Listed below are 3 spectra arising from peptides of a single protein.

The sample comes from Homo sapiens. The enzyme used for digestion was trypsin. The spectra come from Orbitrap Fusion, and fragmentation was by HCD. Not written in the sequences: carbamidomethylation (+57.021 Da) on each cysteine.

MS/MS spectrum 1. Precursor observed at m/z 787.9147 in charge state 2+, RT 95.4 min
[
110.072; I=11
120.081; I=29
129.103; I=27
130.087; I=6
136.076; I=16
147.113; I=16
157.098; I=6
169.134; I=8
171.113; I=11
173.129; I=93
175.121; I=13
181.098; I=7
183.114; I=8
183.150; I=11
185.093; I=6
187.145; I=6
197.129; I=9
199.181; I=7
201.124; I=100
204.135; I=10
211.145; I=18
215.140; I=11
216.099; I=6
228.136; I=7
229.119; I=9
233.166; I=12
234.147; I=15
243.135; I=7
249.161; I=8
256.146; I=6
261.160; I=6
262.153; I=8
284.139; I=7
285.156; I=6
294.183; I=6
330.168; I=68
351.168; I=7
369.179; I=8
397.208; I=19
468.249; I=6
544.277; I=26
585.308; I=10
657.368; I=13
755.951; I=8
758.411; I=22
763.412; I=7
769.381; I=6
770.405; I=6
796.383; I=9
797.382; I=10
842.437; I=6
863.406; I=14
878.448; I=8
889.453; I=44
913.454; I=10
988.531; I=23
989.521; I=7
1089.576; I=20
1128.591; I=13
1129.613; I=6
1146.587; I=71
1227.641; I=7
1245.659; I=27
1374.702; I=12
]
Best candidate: SLEVGTVMTLFYSK (very strong)
Identified fragments:
[
110.072; I=11 "n/a"
120.081; I=29 "immonium F"
129.103; I=27 "y1-H2O"
130.087; I=6 "y1-NH3"
136.076; I=16 "immonium Y"
147.113; I=16 "y1"
157.098; I=6 "VG internal"
169.134; I=8 "n/a"
171.113; I=11 "n/a"
173.129; I=93 "a2"
175.121; I=13 "n/a"
181.098; I=7 "n/a"
183.114; I=8 "b2-H2O"
183.150; I=11 "n/a"
185.093; I=6 "n/a"
187.145; I=6 "TL-CO internal"
197.129; I=9 "TL-H2O internal"
199.181; I=7 "n/a"
201.124; I=100 "b2"
204.135; I=10 "n/a"
211.145; I=18 "n/a"
215.140; I=11 "TL internal"
216.099; I=6 "n/a"
228.136; I=7 "n/a"
229.119; I=9 "EV internal"
233.166; I=12 "LF-CO internal"
234.147; I=15 "y2"
243.135; I=7 "LE internal"
249.161; I=8 "n/a"
256.146; I=6 "n/a"
261.160; I=6 "LF internal"
262.153; I=8 "n/a"
284.139; I=7 "n/a"
285.156; I=6 "n/a"
294.183; I=6 "n/a"
330.168; I=68 "b3"
351.168; I=7 "n/a"
369.179; I=8 "n/a"
397.208; I=19 "y3"
468.249; I=6 "b5-H2O"
544.277; I=26 "y4"
585.308; I=10 "n/a"
657.368; I=13 "y5"
755.951; I=8 "n/a"
758.411; I=22 "y6"
763.412; I=7 "n/a"
769.381; I=6 "n/a"
770.405; I=6 "n/a"
796.383; I=9 "n/a"
797.382; I=10 "n/a"
842.437; I=6 "n/a"
863.406; I=14 "n/a"
878.448; I=8 "n/a"
889.453; I=44 "y7"
913.454; I=10 "n/a"
988.531; I=23 "y8"
989.521; I=7 "n/a"
1089.576; I=20 "y9"
1128.591; I=13 "y10-H2O"
1129.613; I=6 "n/a"
1146.587; I=71 "y10"
1227.641; I=7 "y11-H2O"
1245.659; I=27 "y11"
1374.702; I=12 "y12"
]

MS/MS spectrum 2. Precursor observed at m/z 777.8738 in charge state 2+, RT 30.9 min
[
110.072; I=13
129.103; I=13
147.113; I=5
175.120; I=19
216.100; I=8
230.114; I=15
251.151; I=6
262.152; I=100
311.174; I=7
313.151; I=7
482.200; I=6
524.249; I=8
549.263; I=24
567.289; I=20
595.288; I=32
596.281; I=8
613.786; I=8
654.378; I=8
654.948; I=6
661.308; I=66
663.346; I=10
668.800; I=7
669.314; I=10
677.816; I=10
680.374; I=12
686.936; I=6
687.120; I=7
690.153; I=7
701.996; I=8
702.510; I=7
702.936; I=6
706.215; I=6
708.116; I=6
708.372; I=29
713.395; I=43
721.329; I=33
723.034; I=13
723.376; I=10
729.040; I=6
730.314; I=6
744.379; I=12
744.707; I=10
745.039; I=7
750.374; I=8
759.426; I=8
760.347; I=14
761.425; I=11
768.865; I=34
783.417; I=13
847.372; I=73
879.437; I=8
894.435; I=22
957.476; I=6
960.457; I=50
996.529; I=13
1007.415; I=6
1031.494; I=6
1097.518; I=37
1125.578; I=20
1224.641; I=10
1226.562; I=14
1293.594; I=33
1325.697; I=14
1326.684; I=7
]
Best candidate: ISQEHLADHFDSR (very strong)
Identified fragments:
[
110.072; I=13 "immonium H"
129.103; I=13 "n/a"
147.113; I=5 "n/a"
175.120; I=19 "y1"
216.100; I=8 "SQ internal"
230.114; I=15 "n/a"
251.151; I=6 "HL internal"
262.152; I=100 "y2"
311.174; I=7 "b3-H2O"
313.151; I=7 "n/a"
482.200; I=6 "SQEH internal"
524.249; I=8 "y4"
549.263; I=24 "y9++"
567.289; I=20 "a5"
595.288; I=32 "b5"
596.281; I=8 "n/a"
613.786; I=8 "y10++"
654.378; I=8 "n/a"
654.948; I=6 "n/a"
661.308; I=66 "y5"
663.346; I=10 "n/a"
668.800; I=7 "n/a"
669.314; I=10 "n/a"
677.816; I=10 "y11++"
680.374; I=12 "a6"
686.936; I=6 "n/a"
687.120; I=7 "n/a"
690.153; I=7 "n/a"
701.996; I=8 "n/a"
702.510; I=7 "n/a"
702.936; I=6 "n/a"
706.215; I=6 "n/a"
708.116; I=6 "n/a"
708.372; I=29 "b6"
713.395; I=43 "n/a"
721.329; I=33 "y12++"
723.034; I=13 "n/a"
723.376; I=10 "n/a"
729.040; I=6 "n/a"
730.314; I=6 "n/a"
744.379; I=12 "n/a"
744.707; I=10 "n/a"
745.039; I=7 "n/a"
750.374; I=8 "n/a"
759.426; I=8 "n/a"
760.347; I=14 "n/a"
761.425; I=11 "n/a"
768.865; I=34 "precursor-H2O++"
783.417; I=13 "n/a"
847.372; I=73 "y7"
879.437; I=8 "n/a"
894.435; I=22 "b8"
957.476; I=6 "n/a"
960.457; I=50 "y8"
996.529; I=13 "n/a"
1007.415; I=6 "n/a"
1031.494; I=6 "b9"
1097.518; I=37 "y9"
1125.578; I=20 "n/a"
1224.641; I=10 "n/a"
1226.562; I=14 "y10"
1293.594; I=33 "b11"
1325.697; I=14 "n/a"
1326.684; I=7 "n/a"
]

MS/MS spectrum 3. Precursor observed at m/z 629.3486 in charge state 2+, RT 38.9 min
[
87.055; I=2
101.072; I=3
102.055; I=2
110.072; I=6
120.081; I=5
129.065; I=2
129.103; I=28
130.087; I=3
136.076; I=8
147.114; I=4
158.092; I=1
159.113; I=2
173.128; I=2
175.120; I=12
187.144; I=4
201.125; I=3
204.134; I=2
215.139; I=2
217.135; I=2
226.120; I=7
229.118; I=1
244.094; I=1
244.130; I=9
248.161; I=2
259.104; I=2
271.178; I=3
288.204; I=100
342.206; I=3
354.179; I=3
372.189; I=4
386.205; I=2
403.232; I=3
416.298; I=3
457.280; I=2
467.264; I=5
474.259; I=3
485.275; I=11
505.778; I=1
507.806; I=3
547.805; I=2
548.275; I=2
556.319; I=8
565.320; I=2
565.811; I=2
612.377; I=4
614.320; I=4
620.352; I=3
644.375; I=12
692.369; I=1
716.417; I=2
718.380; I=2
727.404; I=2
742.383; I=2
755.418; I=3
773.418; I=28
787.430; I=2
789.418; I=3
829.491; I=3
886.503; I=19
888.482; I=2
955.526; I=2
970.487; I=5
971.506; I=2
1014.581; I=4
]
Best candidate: GADKIEGAIDIR (very strong)
Identified fragments:
[
87.055; I=2 "n/a"
101.072; I=3 "a2"
102.055; I=2 "immonium E"
110.072; I=6 "n/a"
120.081; I=5 "n/a"
129.065; I=2 "b2"
129.103; I=28 "n/a"
130.087; I=3 "n/a"
136.076; I=8 "n/a"
147.114; I=4 "n/a"
158.092; I=1 "y1-NH3"
159.113; I=2 "n/a"
173.128; I=2 "n/a"
175.120; I=12 "y1"
187.144; I=4 "n/a"
201.125; I=3 "ID-CO internal"
204.134; I=2 "n/a"
215.139; I=2 "n/a"
217.135; I=2 "n/a"
226.120; I=7 "n/a"
229.118; I=1 "ID internal"
244.094; I=1 "b3"
244.130; I=9 "DK internal"
248.161; I=2 "n/a"
259.104; I=2 "n/a"
271.178; I=3 "y2-NH3"
288.204; I=100 "y2"
342.206; I=3 "IDI internal"
354.179; I=3 "b4-H2O"
372.189; I=4 "b4"
386.205; I=2 "y3-NH3"
403.232; I=3 "y3"
416.298; I=3 "n/a"
457.280; I=2 "a5"
467.264; I=5 "b5-H2O"
474.259; I=3 "n/a"
485.275; I=11 "b5"
505.778; I=1 "n/a"
507.806; I=3 "y9++"
547.805; I=2 "n/a"
548.275; I=2 "n/a"
556.319; I=8 "y10-H2O++"
565.320; I=2 "y10++"
565.811; I=2 "n/a"
612.377; I=4 "n/a"
614.320; I=4 "b6"
620.352; I=3 "n/a"
644.375; I=12 "y6"
692.369; I=1 "n/a"
716.417; I=2 "n/a"
718.380; I=2 "n/a"
727.404; I=2 "n/a"
742.383; I=2 "b8"
755.418; I=3 "n/a"
773.418; I=28 "y7"
787.430; I=2 "n/a"
789.418; I=3 "n/a"
829.491; I=3 "n/a"
886.503; I=19 "y8"
888.482; I=2 "n/a"
955.526; I=2 "n/a"
970.487; I=5 "b10"
971.506; I=2 "n/a"
1014.581; I=4 "n/a"
]
Looks chimeric with: SGNIVAGIANESK (2+), giving y1 = 147.114, b3 = 259.104, y7 = 718.380, y8 = 789.418, y9 = 888.482

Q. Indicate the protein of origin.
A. 1-phosphatidylinositol 4,5-bisphosphate phosphodiesterase gamma-1 (PLCG1, P19174).

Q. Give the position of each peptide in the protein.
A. SLEVGTVMTLFYSK (28-41), GADKIEGAIDIR (65-76), ISQEHLADHFDSR (1262-1274).

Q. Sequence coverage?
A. 39 of 1290 amino acid residues (3%).